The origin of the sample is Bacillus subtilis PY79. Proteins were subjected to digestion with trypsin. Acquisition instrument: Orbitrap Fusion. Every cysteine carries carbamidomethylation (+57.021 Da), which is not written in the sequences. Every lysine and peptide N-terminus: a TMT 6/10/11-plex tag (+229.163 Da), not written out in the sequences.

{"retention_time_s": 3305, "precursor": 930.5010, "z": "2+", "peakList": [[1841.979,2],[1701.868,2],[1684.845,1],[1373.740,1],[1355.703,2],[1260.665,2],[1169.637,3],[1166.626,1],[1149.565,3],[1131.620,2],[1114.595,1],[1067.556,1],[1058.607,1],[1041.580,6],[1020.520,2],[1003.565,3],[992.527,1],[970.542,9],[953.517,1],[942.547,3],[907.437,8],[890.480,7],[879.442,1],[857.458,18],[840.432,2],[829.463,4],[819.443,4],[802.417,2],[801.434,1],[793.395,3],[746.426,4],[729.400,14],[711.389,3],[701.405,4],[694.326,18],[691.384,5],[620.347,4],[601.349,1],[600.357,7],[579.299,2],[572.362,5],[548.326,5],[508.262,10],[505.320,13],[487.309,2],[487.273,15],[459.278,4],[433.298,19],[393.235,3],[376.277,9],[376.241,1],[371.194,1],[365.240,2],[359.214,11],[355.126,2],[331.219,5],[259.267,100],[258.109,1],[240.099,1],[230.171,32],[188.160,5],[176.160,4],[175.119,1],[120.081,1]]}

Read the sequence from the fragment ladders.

Precursor neutral mass is 1858.987 Da (m/z 930.5010, charge state 2+).

Beginning at water plus a proton (19.018), read the y ions from the C-terminus:
y1 376.277: +357.259 = K(+229.16)
y2 505.320: +129.043 = E
y3 620.347: +115.027 = D
y4 691.384: +71.037 = A
y5 819.443: +128.059 = Q
y6 890.480: +71.037 = A
y7 1003.565: +113.085 = L/I
y8 1131.620: +128.055 = Q
y9 1260.665: +129.045 = E
y10 1373.740: +113.075 = L/I
What is left from the last y ion to MH+: 486.25 = a gap that could be C(+57.02) + P, or E + Q, after taking off the terminal +229.16

b series, N-terminal end first, starting from the mass of a proton (1.007):
b1 359.214: +358.207 = E with the terminal +229.16
b2 487.273: +128.059 = Q
b3 600.357: +113.084 = L/I
b4 729.400: +129.043 = E
b5 857.458: +128.058 = Q
b6 970.542: +113.084 = L/I
b7 1041.580: +71.038 = A
b8 1169.637: +128.057 = Q
b ion 1355.703: +186.066 = a gap that could be W, or A + D, or E + G
From the final b ion to the full peptide (MH+, water subtracted): 486.28 = a gap that could be E + K(+229.16)

Peptide: EQLEQLAQADEK | calculated mass: 1859.004 Da. The mass differences alone cannot distinguish L from I.

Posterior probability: 90%
Fragment assignments: 230.171: intact tag | 857.458: b5 | 487.273: b2 | 729.400: b4 | 505.320: y2 | 359.214: b1 | 376.277: y1 | 970.542: b6 | 890.480: y6 | 600.357: b3 | 1041.580: b7 | 691.384: y4 | 331.219: a1 | 572.362: a3 | 829.463: a5 | 459.278: a2 | 620.347: y3 | 819.443: y5 | 701.405: a4 | 711.389: b4-H2O | 1003.565: y7 | 1169.637: b8 | 942.547: a6 | 802.417: y5-NH3 | 1355.703: b10 | 1260.665: y9 | 840.432: b5-NH3 | 1131.620: y8 | 487.309: y2-H2O | 1114.595: y8-NH3 | 953.517: b6-NH3 | 371.194: internal-QLE | 1373.740: y10 | 801.434: y5-H2O